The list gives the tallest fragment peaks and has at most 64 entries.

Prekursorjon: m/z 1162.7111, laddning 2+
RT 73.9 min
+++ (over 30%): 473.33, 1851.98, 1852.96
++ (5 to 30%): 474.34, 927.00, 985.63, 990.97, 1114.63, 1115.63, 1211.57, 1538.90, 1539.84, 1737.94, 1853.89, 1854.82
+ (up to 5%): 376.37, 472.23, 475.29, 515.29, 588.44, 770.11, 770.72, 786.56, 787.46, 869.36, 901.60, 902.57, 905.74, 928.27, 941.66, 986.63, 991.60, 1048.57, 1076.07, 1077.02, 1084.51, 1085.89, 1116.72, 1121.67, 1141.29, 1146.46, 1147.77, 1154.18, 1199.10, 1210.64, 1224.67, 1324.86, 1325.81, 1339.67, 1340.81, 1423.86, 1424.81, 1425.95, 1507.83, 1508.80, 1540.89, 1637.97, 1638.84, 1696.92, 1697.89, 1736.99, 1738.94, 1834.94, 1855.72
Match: (+229.16)-DVAIK(+229.16)EPLVDVVDPK(+229.16)
Probability correct: 0.99
Runners-up: none
Modifications: a TMT 6/10/11-plex tag on the N-terminus, a TMT 6/10/11-plex tag on K5 and a TMT 6/10/11-plex tag on K15
Elemental formula: C98[13C]12H185N20[15N]3O30
Intensity explained: 49%
Order not fixed by the main ion series: V2-A3, I4-K5
Assigned peaks:
  376.37 y1
  473.33 y2
  474.34 y2 13C
  515.29 b3
  786.56 y5
  787.46 y5 13C
  927.00 b13^2
  985.63 b5
  986.63 b5 13C
  990.97 y14^2
  1114.63 b6
  1115.63 b6 13C
  1210.64 y9
  1211.57 b7
  1324.86 b8
  1325.81 b8 13C
  1423.86 b9
  1538.90 b10
  1637.97 b11
  1736.99 b12
  1851.98 b13

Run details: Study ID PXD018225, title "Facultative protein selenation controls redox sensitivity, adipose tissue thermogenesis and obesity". Biological source: Mus musculus. Proteolysis was carried out with trypsin. MS instrument: LTQ Orbitrap Velos | fragmentation: CID. MS2 resolution: low (0.5 m/z tolerance).